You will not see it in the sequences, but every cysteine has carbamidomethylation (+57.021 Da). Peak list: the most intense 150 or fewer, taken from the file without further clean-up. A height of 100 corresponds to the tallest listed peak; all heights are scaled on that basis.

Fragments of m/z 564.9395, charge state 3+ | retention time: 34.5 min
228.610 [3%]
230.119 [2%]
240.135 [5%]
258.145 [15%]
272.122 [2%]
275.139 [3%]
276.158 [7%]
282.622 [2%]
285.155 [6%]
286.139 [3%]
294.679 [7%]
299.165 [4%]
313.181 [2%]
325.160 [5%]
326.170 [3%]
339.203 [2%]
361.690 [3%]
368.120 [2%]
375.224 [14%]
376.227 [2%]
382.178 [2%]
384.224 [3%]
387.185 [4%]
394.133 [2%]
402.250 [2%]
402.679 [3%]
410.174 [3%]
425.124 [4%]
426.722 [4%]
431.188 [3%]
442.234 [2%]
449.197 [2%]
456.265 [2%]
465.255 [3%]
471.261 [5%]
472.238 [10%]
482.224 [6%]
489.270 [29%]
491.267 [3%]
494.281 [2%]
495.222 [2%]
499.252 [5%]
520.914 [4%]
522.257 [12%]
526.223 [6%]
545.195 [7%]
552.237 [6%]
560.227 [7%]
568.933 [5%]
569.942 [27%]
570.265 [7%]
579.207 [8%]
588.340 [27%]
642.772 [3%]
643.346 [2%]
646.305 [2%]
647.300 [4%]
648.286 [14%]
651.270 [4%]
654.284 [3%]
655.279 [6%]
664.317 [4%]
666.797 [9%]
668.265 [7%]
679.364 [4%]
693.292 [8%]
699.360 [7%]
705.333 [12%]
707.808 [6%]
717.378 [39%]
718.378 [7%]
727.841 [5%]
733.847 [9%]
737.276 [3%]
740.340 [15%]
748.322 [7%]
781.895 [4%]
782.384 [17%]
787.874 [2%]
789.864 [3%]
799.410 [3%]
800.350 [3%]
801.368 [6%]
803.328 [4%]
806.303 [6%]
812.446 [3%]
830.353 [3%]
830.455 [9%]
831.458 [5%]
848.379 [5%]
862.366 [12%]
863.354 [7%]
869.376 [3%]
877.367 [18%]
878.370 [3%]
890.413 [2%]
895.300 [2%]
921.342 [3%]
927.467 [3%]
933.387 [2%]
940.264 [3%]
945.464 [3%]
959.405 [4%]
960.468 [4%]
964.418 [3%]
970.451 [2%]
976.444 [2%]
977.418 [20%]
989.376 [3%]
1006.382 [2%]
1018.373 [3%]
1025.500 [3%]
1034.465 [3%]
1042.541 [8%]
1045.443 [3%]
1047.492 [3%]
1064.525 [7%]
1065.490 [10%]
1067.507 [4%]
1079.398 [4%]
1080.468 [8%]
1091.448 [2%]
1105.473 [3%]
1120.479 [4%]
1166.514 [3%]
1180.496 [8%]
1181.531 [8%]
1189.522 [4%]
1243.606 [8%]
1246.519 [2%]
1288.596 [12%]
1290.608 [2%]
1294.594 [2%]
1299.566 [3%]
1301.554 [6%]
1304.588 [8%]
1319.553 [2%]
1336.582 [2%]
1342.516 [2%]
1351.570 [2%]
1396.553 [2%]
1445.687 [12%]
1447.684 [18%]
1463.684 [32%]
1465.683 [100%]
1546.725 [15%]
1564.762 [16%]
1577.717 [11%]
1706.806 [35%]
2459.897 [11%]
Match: GAVGINDPDIEVNVEK, carrying an aluminium ion in place of three protons (+23.958 Da) at an undetermined site - 90%
Protein match: Chemotaxis protein MotB (SAMN05444388_11065, A0A1M5SNU0)
Peak identities: 258.145 y2-H2O; 276.158 y2; 285.155 b4; 326.170 internal PDI; 375.224 y3; 376.227 y3 isotope; 384.224 internal VGIN; 442.234 internal EVNV; 471.261 y4-H2O; 472.238 y4-NH3; 489.270 y4; 494.281 b6-H2O; 522.257 y14+++; 588.340 y5; 648.286 y11++; 651.270 b7; 699.360 y6-H2O; 717.378 y6; 718.378 y6 isotope; 748.322 b8; 812.446 y7-H2O; 830.455 y7; 831.458 y7 isotope; 863.354 b9; 927.467 y8-H2O; 959.405 b10-NH3; 976.444 b10; 1025.500 y9-NH3; 1042.541 y9; 1105.473 b11; 1181.531 y10; 1301.554 b13-NH3; 1447.684 y13-H2O; 1465.683 y13; 1546.725 b15; 1564.762 y14

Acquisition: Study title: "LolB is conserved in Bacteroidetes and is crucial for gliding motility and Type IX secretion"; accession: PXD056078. The biological material was derived from Flavobacterium johnsoniae. Outer membrane fractions of Flavobacterium johnsoniae wild type and lolA1 or lolB1 deletion strains grown in rich CYE medium were compared by label-free proteomics. The aim was to see which outer membrane proteins and lipoproteins, especially gliding and Type IX secretion components, depend on LolA1 and LolB1. Digestion was done with trypsin. Mass spectrometer used: timsTOF Pro.